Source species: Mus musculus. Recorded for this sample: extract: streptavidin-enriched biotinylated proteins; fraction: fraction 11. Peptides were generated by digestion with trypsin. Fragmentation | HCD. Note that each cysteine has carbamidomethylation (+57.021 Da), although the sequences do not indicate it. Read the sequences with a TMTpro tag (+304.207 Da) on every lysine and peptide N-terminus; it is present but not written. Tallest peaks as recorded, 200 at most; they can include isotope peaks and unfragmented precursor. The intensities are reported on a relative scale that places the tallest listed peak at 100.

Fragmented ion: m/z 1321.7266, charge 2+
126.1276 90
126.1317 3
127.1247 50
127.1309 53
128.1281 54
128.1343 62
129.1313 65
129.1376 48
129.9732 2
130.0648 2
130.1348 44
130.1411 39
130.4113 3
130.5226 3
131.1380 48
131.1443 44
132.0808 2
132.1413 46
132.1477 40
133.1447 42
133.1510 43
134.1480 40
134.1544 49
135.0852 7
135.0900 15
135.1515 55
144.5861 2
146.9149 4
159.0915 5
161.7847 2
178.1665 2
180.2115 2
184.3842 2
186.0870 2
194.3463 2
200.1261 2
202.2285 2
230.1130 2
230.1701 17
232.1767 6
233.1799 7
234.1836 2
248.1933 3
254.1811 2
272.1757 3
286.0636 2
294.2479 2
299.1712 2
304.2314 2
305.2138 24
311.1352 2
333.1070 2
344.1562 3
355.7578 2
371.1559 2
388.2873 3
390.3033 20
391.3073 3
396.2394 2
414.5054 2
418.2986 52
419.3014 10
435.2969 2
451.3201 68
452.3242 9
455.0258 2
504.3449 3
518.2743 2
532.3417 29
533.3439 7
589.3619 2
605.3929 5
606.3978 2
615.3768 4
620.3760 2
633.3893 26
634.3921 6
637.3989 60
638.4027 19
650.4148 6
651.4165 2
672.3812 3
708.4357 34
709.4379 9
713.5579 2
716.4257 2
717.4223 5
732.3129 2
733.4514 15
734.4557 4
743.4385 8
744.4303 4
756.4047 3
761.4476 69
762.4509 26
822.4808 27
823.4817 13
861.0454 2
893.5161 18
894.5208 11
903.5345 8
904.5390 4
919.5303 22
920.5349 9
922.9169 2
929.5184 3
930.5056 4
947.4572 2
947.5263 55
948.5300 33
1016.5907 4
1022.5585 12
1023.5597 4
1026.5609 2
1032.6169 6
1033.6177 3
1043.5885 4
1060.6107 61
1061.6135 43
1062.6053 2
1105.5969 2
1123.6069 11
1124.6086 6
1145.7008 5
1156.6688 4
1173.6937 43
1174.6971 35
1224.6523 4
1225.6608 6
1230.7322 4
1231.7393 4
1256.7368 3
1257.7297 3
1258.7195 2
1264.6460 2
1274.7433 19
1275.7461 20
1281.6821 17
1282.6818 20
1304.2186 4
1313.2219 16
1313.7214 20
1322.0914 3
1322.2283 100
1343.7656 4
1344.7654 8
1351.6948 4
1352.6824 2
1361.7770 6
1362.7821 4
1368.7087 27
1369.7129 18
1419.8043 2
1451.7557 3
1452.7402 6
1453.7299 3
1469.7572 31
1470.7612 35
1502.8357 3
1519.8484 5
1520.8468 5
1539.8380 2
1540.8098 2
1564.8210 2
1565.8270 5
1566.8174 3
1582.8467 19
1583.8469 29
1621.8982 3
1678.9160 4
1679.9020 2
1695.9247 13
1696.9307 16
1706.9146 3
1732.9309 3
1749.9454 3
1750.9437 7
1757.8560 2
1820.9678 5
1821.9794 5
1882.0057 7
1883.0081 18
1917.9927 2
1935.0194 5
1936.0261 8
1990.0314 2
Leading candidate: INTQWLLTSGTTEANAWK [very strong]
Modifications: only the fixed ones
Error: +1.0 ppm
Explained intensity: 86%
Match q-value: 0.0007
From protein: Streptavidin (P22629)
Order not fixed by the main ion series: none
Fragment matches: [(451.3201, "y1+"), (637.3989, "y2+"), (708.4357, "y3+"), (822.4808, "y4+"), (893.5161, "y5+"), (1022.5585, "y6+"), (1123.6069, "y7+"), (1224.6523, "y8+"), (1281.6821, "y9+"), (1368.7087, "y10+"), (1469.7572, "y11+"), (1582.8467, "y12+"), (1695.9247, "y13+"), (1882.0057, "y14+"), (418.2986, "b1+"), (532.3417, "b2+"), (633.3893, "b3+"), (761.4476, "b4+"), (947.5263, "b5+"), (1060.6107, "b6+"), (1173.6937, "b7+"), (1274.7433, "b8+"), (1361.7770, "b9+"), (1519.8484, "b11+"), (1749.9454, "b13+"), (1820.9678, "b14+"), (1935.0194, "b15+"), (620.3760, "y2-NH3+"), (1105.5969, "y7-H2O+"), (1264.6460, "y9-NH3+"), (1451.7557, "y11-H2O+"), (1452.7402, "y11-NH3+"), (1564.8210, "y12-H2O+"), (1565.8270, "y12-NH3+"), (615.3768, "b3-H2O+"), (743.4385, "b4-H2O+"), (929.5184, "b5-H2O+"), (930.5056, "b5-NH3+"), (1043.5885, "b6-NH3+"), (1156.6688, "b7-NH3+"), (1256.7368, "b8-H2O+"), (1343.7656, "b9-H2O+"), (1917.9927, "b15-NH3+"), (390.3033, "a1+"), (504.3449, "a2+"), (605.3929, "a3+"), (733.4514, "a4+"), (919.5303, "a5+"), (1032.6169, "a6+"), (1145.7008, "a7+"), (1313.2219, "precursor-NH3++"), (186.0870, "internal-AN"), (230.1130, "internal-TQ"), (344.1562, "internal-NTQ"), (159.0915, "W immonium"), (305.2138, "whole tag"), (126.1276, "reporter ion"), (126.1317, "reporter ion"), (127.1247, "reporter ion"), (127.1309, "reporter ion"), (128.1281, "reporter ion"), (128.1343, "reporter ion"), (129.1313, "reporter ion"), (129.1376, "reporter ion"), (130.1348, "reporter ion"), (130.1411, "reporter ion"), (131.1380, "reporter ion"), (131.1443, "reporter ion"), (132.1413, "reporter ion"), (132.1477, "reporter ion"), (133.1447, "reporter ion"), (133.1510, "reporter ion"), (134.1480, "reporter ion"), (134.1544, "reporter ion"), (135.1515, "reporter ion"), (391.3073, "a1+ iso1"), (419.3014, "b1+ iso1"), (452.3242, "y1+ iso1"), (533.3439, "b2+ iso1"), (606.3978, "a3+ iso1"), (634.3921, "b3+ iso1"), (638.4027, "y2+ iso1"), (709.4379, "y3+ iso1"), (734.4557, "a4+ iso1"), (762.4509, "b4+ iso1"), (823.4817, "y4+ iso1"), (894.5208, "y5+ iso1"), (920.5349, "a5+ iso1"), (948.5300, "b5+ iso1"), (1023.5597, "y6+ iso1"), (1033.6177, "a6+ iso1"), (1061.6135, "b6+ iso1"), (1124.6086, "y7+ iso1"), (1174.6971, "b7+ iso1"), (1257.7297, "b8-H2O+ iso1"), (1275.7461, "b8+ iso1"), (1282.6818, "y9+ iso1"), (1313.7214, "precursor-NH3++ iso1"), (1362.7821, "b9+ iso1"), (1369.7129, "y10+ iso1"), (1470.7612, "y11+ iso1"), (1520.8468, "b11+ iso1"), (1566.8174, "y12-NH3+ iso1"), (1583.8469, "y12+ iso1"), (1696.9307, "y13+ iso1"), (1821.9794, "b14+ iso1"), (1936.0261, "b15+ iso1")]